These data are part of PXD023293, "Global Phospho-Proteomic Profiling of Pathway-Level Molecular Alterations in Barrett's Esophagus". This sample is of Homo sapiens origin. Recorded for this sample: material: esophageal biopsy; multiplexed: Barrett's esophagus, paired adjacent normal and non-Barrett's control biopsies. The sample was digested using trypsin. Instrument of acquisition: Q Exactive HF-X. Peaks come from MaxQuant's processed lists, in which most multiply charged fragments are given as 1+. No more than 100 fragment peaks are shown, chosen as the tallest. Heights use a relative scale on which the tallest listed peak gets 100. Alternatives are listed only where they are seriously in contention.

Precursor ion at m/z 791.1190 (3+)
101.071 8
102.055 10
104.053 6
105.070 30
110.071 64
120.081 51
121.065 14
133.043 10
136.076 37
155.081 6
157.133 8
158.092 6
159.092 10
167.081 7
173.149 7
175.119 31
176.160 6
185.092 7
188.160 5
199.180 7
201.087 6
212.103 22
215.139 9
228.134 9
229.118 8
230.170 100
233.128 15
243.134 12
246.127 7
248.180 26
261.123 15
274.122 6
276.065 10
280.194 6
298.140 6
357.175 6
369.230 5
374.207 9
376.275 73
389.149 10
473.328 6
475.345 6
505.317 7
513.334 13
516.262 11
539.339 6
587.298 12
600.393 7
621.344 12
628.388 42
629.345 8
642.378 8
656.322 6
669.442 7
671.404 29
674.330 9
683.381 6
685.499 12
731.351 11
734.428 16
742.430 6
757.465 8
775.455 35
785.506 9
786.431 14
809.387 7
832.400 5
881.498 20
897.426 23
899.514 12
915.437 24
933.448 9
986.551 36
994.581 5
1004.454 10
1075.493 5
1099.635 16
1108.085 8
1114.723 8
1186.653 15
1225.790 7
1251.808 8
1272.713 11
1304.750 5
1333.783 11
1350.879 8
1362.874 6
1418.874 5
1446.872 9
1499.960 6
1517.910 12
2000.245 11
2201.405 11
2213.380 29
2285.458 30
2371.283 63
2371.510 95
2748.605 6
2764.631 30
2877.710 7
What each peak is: 376.275 y1 +K[TMT6plex], 513.334 y2 +H, 671.404 y4 +GT, 786.431 y5 +D, 899.514 y6 +I, 1272.713 y9 +PYL, 628.388 b4, 775.455 b5 +F, 986.551 b7 +PN, 1099.635 b8 +L, 881.498 y6-18, 994.581 y7-18, 600.393 a4, 374.207 int(LPY), 110.071 imm(H), 120.081 imm(F), 136.076 imm(Y), 230.170 whole tag
Sequences that fit:
* [TMT6plex]-LGLDFPNLPYLIDGTHK[TMT6plex]: 0.99
Chemical formula: C106[13C]8H177N23[15N]2O29 | Monoisotopic mass: 2370.3353 Da | Mass error: -0.1 ppm | Source protein: Glutathione S-transferase Mu 2 (GSTM2, P28161) | Measured neutral mass: 2370.335 Da | Residues whose order the peaks leave open: L1-D4, P6-N7, P9-L11, G14-T15